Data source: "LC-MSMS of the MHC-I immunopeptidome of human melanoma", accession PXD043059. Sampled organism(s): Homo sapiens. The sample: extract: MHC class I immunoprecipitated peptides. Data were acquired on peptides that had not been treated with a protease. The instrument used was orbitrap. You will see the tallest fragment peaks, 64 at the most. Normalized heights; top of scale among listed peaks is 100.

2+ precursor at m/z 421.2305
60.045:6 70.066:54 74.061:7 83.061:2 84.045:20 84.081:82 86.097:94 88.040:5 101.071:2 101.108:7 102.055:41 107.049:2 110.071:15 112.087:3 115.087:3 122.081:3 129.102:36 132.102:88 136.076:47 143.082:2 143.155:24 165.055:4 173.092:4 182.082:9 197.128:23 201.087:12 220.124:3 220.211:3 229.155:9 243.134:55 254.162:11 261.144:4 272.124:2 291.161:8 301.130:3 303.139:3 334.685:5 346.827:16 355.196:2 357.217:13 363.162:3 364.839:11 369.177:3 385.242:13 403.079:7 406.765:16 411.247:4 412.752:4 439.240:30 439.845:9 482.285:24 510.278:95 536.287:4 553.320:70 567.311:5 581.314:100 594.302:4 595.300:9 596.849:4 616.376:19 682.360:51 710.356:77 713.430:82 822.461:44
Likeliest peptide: RPGQAAEL (confidence 0.98)
Mods: none | Elemental formula: C35H60N12O12 | Calculated monoisotopic mass: 840.4454 Da | Explained intensity: 60% | Protein match: Dedicator of cytokinesis protein 10 (DOCK10, Q96BY6) | Position in protein: 15-22 | Protein's organism: Homo sapiens | Neutral mass: 840.446 Da
Identified fragments: [(132.10, "y1"), (261.14, "y2"), (254.16, "b2"), (439.24, "b4"), (220.12, "b4++"), (510.28, "b5"), (581.31, "b6"), (291.16, "b6++"), (710.36, "b7"), (243.13, "y2-H2O"), (411.25, "a4"), (482.29, "a5"), (553.32, "a6"), (682.36, "a7"), (115.09, "int. AA-CO"), (143.08, "int. AA"), (173.09, "int. AE-CO"), (201.09, "int. AE"), (272.12, "int. AAE"), (70.07, "P immonium"), (84.05, "E-H2O immonium"), (86.10, "L/I immonium"), (101.07, "Q immonium"), (102.06, "E immonium"), (112.09, "R-NH3 immonium")]